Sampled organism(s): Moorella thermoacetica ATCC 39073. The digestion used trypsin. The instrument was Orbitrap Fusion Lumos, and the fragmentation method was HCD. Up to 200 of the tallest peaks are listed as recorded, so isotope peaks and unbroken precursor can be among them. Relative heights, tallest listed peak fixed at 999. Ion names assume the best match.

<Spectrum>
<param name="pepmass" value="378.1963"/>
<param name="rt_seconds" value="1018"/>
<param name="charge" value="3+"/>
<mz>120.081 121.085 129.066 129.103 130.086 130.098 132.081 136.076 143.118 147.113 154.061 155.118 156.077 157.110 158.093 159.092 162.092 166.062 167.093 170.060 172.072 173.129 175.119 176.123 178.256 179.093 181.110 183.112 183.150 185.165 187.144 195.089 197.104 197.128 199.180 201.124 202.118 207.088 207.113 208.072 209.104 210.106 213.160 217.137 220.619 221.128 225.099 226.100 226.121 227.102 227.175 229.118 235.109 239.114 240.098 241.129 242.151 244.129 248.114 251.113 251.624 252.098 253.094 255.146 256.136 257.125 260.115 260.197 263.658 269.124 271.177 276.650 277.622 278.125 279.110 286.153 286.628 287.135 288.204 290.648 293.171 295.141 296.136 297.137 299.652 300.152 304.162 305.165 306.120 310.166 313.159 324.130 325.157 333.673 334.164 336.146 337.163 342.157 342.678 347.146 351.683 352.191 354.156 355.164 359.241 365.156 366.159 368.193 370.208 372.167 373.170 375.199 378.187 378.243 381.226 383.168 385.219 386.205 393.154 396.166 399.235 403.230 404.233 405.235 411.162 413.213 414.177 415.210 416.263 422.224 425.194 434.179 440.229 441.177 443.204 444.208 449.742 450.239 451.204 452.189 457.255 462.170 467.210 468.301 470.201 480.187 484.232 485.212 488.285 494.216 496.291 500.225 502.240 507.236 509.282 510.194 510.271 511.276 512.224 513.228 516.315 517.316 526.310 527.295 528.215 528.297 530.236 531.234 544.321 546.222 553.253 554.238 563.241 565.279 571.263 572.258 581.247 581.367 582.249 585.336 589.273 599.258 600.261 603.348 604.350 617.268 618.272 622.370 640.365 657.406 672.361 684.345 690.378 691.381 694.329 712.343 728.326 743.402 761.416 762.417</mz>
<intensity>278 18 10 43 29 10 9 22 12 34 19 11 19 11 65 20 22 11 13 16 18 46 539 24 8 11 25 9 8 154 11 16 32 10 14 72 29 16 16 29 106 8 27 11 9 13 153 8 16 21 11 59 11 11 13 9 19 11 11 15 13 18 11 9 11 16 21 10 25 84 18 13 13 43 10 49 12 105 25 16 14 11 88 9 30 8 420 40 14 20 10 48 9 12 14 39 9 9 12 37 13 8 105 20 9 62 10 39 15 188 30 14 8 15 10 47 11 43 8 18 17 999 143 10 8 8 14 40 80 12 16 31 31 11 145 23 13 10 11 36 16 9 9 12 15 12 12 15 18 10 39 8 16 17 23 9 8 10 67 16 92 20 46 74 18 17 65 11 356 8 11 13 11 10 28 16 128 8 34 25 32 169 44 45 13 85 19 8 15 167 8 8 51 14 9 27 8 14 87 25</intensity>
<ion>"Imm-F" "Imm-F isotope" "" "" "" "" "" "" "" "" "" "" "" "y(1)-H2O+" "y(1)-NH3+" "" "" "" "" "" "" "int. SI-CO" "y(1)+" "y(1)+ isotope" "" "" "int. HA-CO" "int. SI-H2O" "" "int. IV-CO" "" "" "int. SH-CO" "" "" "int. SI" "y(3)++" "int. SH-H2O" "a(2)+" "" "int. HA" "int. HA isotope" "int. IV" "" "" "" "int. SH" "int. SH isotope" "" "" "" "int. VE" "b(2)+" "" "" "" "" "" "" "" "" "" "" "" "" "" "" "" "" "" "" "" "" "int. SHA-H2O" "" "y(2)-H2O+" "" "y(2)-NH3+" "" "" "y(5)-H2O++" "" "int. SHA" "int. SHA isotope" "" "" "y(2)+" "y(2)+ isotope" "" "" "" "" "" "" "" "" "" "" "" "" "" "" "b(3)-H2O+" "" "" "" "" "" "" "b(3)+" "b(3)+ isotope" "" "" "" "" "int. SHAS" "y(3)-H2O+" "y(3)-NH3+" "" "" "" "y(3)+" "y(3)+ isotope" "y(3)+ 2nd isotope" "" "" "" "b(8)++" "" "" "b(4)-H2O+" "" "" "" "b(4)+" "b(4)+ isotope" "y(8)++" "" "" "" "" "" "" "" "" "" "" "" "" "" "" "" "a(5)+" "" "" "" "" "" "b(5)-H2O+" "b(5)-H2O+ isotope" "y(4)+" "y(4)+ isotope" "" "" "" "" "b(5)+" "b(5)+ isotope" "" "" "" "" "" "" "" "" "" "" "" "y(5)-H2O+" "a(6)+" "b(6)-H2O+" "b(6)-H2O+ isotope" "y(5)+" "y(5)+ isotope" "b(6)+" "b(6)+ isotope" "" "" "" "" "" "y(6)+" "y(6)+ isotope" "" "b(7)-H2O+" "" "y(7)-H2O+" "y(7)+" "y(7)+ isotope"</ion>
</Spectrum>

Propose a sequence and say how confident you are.
FSHASSIVER
Confidence: 99%